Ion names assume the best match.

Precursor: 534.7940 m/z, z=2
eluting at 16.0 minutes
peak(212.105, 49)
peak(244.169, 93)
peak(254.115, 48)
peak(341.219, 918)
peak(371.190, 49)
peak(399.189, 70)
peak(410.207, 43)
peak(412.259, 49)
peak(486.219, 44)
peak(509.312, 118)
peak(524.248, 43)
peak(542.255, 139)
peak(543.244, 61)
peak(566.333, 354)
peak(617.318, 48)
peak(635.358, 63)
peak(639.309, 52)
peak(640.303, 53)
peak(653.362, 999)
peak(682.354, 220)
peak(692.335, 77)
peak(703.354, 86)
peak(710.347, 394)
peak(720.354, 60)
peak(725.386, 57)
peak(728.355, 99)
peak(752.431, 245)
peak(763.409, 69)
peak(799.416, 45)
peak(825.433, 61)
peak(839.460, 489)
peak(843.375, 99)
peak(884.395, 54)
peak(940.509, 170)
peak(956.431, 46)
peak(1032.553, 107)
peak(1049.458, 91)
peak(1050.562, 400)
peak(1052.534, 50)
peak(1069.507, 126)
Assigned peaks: 212.11: b(2)-H2O+, 244.17: y(2)+, 341.22: y(3)+, 399.19: b(4)-NH3+, 412.26: y(4)+, 486.22: b(5)-NH3+, 509.31: y(5)+, 542.26: b(6)-H2O+, 543.24: b(6)-NH3+, 566.33: y(6)+, 635.36: y(7)-H2O+, 639.31: b(7)-H2O+, 640.30: b(7)-NH3+, 653.36: y(7)+, 710.35: b(8)-H2O+, 728.36: b(8)+, 752.43: y(8)+, 839.46: y(9)+, 940.51: y(10)+
Suggested sequence: QTSVSGPAPPK (confidence 0.99)
Modified residues: none | Chemical formula: C46H77N13O16 | Monoisotopic mass: 1067.5611 Da | Cleavages seen: 9 of 10 | From protein: Synapsin-1 (SYN1, P17600) | Observed mass: 1067.573 Da

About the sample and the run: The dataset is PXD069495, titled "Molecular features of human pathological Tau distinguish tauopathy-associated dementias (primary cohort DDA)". Sample organism: Homo sapiens. Sample conditions: material: cerebral cortex; clinical group: Alzheimer disease; extract: sarkosyl-insoluble fraction. Protein cleavage by trypsin. Measurements were performed with timsTOF Pro as the instrument.